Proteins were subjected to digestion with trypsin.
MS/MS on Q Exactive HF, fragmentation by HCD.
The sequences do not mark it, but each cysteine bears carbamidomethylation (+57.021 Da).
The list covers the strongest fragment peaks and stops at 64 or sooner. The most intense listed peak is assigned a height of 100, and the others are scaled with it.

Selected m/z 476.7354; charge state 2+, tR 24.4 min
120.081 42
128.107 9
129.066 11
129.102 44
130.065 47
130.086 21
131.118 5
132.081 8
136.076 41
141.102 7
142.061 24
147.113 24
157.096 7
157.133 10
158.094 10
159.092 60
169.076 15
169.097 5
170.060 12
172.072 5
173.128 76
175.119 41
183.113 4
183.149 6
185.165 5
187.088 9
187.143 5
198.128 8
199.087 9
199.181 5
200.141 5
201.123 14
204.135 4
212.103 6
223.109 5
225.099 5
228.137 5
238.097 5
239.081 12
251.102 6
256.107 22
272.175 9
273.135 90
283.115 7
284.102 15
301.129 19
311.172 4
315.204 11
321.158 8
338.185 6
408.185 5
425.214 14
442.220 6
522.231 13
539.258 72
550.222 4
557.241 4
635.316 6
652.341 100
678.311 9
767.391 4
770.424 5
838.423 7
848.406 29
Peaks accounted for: 175.12: y1 +R, 338.19: y2 +Y, 425.21: y3 +S, 539.26: y4 +N, 652.34: y5 +I, 838.42: y6 +W, 301.13: b2 +NW, 158.09: y1-NH3, 321.16: y2-NH3, 408.19: y3-NH3, 522.23: y4-NH3, 635.32: y5-NH3, 283.12: b2-H2O, 284.10: b2-NH3, 273.14: a2, 223.11: int SY-CO, 251.10: int SY, 136.08: imm. Y, 159.09: imm. W
Match: NWINSYR 99%
Mods: none
Chemical formula: C43H61N13O12
Share of listed intensity explained: 47%
Bond coverage: 6 of 6
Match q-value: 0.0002
Neutral mass: 951.456 Da
Residues the ladder does not order: none